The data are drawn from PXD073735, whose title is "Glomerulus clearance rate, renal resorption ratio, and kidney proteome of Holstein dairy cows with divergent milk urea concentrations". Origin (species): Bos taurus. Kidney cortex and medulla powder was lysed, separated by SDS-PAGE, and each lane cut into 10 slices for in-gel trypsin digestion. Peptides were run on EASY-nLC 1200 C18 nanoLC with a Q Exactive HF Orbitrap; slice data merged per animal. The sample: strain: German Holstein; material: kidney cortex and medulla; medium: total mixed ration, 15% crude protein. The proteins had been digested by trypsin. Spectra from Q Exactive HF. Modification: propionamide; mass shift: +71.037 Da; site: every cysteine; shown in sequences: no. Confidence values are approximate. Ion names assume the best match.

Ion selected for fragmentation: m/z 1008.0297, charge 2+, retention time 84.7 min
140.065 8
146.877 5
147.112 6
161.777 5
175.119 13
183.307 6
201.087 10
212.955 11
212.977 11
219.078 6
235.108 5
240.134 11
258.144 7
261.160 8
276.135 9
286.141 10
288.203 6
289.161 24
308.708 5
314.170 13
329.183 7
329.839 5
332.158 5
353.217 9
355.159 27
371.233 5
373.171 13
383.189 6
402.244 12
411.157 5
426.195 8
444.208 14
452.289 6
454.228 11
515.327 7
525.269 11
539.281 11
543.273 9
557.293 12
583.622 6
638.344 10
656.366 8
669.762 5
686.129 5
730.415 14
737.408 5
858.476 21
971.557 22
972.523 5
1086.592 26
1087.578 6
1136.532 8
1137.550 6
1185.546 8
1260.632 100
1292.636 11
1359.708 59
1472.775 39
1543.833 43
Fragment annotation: y10 1260.63; y11 1359.71; y13 1543.83; y12 1472.78; b4-H2O 355.16; y9 1086.59; y2 289.16; y8 971.56; y7 858.48; y6 730.42; y1 175.12; b4 373.17; y3 402.24; b5-H2O 454.23; b6-H2O 525.27; b7-H2O 638.34; b3 286.14; b6 543.27; b7 656.37; y4 515.33; a3 258.14; internal NTL 329.18; b8-H2O 737.41
Proposed peptide: VDASVALVCDIQNTLINR [very high, 99%]
Chemical formula: C85H147N25O29S | Share of listed intensity explained: 65% | Cleavages seen: 14 of 17 | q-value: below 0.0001 | Protein: Short/branched chain specific acyl-CoA dehydrogenase, mitochondrial (ACADSB, Q5EAD4) | Residues: 131-148 | Species: Bos taurus | Observed mass: 2014.045 Da